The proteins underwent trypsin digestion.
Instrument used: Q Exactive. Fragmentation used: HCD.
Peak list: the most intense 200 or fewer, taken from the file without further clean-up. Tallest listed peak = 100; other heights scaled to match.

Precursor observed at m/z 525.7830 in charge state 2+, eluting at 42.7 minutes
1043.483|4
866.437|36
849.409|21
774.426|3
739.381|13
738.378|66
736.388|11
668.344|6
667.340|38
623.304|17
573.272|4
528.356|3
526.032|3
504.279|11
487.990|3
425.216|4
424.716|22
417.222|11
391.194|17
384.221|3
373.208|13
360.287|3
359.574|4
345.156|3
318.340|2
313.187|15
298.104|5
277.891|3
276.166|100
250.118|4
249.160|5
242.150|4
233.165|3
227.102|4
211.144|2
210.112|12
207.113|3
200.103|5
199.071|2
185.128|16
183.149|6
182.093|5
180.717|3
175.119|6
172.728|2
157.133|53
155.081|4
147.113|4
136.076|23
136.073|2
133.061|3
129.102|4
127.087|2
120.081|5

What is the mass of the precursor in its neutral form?
1049.551 Da, from (m/z − 1.00728) × 2.

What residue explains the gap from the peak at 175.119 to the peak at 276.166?
The spacing comes out at 101.047. That corresponds to threonine (T), residue mass 101.048.

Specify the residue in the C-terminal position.
It is arginine (R).

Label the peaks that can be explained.
mz,ion
175.119,y1 +R
276.166,y2 +T
391.194,y3 +D
504.279,y4 +L
667.340,y5 +Y
738.378,y6 +A
866.437,y7 +Q
185.128,b2 +AL
313.187,b3 +Q
384.221,b4 +A
849.409,y7-NH3
424.716,y7-H2O²⁺
157.133,a2
200.103,internal QA
242.150,internal LQ
136.076,Y immonium
425.216,y7-H2O²⁺ 13C
668.344,y5 13C
739.381,y6 13C

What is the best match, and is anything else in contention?
ALQAYLDTR
Confidence: 0.99
Other contenders: none

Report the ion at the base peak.
m/z: 276.166 | Ion: y2 | Description: the last 2 residues (TR), charge 1+